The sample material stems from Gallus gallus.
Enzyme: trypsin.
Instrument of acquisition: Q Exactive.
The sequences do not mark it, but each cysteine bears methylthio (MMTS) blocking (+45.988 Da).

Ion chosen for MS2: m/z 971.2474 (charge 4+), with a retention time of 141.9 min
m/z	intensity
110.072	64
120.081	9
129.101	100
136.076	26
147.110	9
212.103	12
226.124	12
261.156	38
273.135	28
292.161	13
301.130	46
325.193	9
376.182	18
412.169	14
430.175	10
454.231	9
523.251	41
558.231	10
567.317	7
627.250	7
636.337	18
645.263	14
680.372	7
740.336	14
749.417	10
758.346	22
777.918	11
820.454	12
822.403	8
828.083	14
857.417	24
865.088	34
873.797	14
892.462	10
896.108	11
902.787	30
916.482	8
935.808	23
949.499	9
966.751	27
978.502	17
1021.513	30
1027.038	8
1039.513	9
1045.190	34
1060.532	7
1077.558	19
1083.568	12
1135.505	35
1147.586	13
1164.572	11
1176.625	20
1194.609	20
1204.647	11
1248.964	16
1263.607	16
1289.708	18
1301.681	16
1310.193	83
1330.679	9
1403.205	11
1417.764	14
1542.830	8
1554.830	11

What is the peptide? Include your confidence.
#1 HYEQSIVDYKPNLELLEQQHQLVQEALIFDNK (confidence 0.99)

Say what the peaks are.
261.156 → y2 +NK
376.182 → y3 +D
523.251 → y4 +F
636.337 → y5 +I
749.417 → y6 +L
820.454 → y7 +A
949.499 → y8 +E
1077.558 → y9 +Q
1176.625 → y10 +V
1289.708 → y11 +L
1417.764 → y12 +Q
1554.830 → y13 +H
777.918 → y13++
1027.038 → y17++
1083.568 → y18++ +L
1204.647 → y20++ +LE
1310.193 → y22++ +PN
873.797 → y22+++
1194.609 → y30+++
1248.964 → y31+++ +Y
301.130 → b2 +HY
430.175 → b3 +E
558.231 → b4 +Q
645.263 → b5 +S
758.346 → b6 +I
857.417 → b7 +V
1135.505 → b9 +DY
1263.607 → b10 +K
1164.572 → b19++
822.403 → b20+++ +H
865.088 → b21+++ +Q
902.787 → b22+++ +L
1403.205 → b23++ +V
935.808 → b23+++
978.502 → b24+++ +Q
1021.513 → b25+++ +E
1045.190 → b26+++ +A
129.101 → y1-H2O
1060.532 → y9-NH3
1301.681 → y22-NH3++
627.250 → b5-H2O
740.336 → b6-H2O
273.135 → a2
966.751 → precursor-H2O++++
212.103 → int(PN)
454.231 → int(PNLE)
567.317 → int(PNLEL)
110.072 → H immonium
120.081 → F immonium
136.076 → Y immonium

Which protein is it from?
Actinin, alpha 4 (ACTN4, A0A8V0Y5A6), residues 685 to 716.